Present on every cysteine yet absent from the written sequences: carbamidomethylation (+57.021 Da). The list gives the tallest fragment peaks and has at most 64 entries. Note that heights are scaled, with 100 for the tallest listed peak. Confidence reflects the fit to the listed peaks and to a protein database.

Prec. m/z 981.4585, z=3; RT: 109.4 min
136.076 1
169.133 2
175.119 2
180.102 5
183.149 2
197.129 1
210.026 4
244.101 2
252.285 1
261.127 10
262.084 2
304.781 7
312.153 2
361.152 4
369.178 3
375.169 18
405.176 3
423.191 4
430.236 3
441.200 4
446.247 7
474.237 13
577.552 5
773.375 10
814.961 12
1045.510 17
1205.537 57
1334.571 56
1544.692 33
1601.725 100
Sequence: IM[Oxidation]NVIGEPVDEQGPIECSEVW[Dioxidation]SIHR
Confidence in the match: 0.35
Next best: nothing close
Fragment matches:
1601.725: y(13)
1205.537: y(9)
1334.571: y(10)
1544.692: y(12)
375.169: b(3)
1045.510: y(8)
474.237: b(4)
773.375: b(7)
261.127: b(2)
441.200: internal EPVD
361.152: internal M[Oxidation]NV
405.176: internal VW[Dioxidation]S
175.119: y(1)
312.153: internal PVD
262.084: internal M[Oxidation]N
197.129: b(2)-64

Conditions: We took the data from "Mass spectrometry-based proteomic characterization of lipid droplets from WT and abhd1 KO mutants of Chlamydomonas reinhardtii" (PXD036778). The specimen is from Chlamydomonas reinhardtii. Digestion of the proteins employed trypsin. Instrument of acquisition: Q Exactive HF.